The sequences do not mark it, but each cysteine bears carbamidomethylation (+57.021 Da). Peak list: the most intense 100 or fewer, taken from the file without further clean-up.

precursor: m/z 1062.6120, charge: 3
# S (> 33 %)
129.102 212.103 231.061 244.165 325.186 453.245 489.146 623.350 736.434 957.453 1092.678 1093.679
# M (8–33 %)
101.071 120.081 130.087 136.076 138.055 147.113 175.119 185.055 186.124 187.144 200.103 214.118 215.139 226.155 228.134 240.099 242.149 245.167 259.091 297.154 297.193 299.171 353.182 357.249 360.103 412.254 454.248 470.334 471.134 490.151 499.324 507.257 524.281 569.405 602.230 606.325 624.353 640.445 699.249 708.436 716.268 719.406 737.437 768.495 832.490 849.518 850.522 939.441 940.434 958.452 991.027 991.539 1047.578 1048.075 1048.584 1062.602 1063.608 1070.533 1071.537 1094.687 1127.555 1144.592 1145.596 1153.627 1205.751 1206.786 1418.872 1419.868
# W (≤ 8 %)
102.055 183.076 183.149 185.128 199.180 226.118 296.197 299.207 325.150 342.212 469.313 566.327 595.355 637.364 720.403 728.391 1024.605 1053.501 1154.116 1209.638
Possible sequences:
1. N(deam)DEELNKLLGKVTIAQGGVLPNIQAVLLPK (99%)
Mods: deamidation on N1
Elemental formula: C143H245N37O44
Monoisotopic mass: 3184.8071 Da
Precursor mass error: +2.2 ppm
Observed mass: 3184.814 Da
Order not fixed by the main ion series: N1-D2, K7-L8, K11-T13, I14-Q16, G17-V19, P21-I23
Fragment ions:
immonium Q: 101.07
immonium E: 102.06
y1-H2O: 129.10
y1-NH3: 130.09
y1: 147.11
int IA: 185.13
int GK: 186.12
int TI-CO: 187.14
int AQ: 200.10
int PN: 212.10
int GGV: 214.12
int TI: 215.14
y2-H2O: 226.16
int LN: 228.13
b2: 231.06
int IQ: 242.15
y2: 244.17
y2 13C: 245.17
int EE: 259.09
int QAV: 299.17
int LGK: 299.21
int LPN: 325.19
y3: 357.25
b3: 360.10
int IQAV: 412.25
int PNIQ: 453.25
int PNIQ 13C: 454.25
int LNKL: 469.31
y4: 470.33
b4-H2O: 471.13
b4: 489.15
b4 13C: 490.15
int PNIQA: 524.28
y5: 569.41
b5: 602.23
int PNIQAV: 623.35
int PNIQAV 13C: 624.35
y6: 640.45
b6-NH3: 699.25
b6: 716.27
b13 2+: 728.39
y7: 768.50
b8-H2O: 939.44
b8: 957.45
b8 13C: 958.45
b19 2+: 991.03
b20 2+: 1047.58
b20 2+ 13C: 1048.08
b20 2+ 13C2: 1048.58
b9-NH3: 1053.50
p 3+: 1062.60
b9: 1070.53
b9 13C: 1071.54
y10: 1092.68
y10 13C: 1093.68
y10 13C2: 1094.69
b10: 1127.56
y11: 1205.75
y14: 1418.87
y14 13C: 1419.87

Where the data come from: The biological source of the sample is Homo sapiens. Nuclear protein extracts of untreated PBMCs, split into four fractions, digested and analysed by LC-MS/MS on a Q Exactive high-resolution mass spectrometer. Recorded for this sample: material: peripheral blood mononuclear cells; treatment: untreated control; extract: nuclear proteins; method: Q Exactive LC-MS/MS. The protease here was trypsin. Dissociation method: HCD.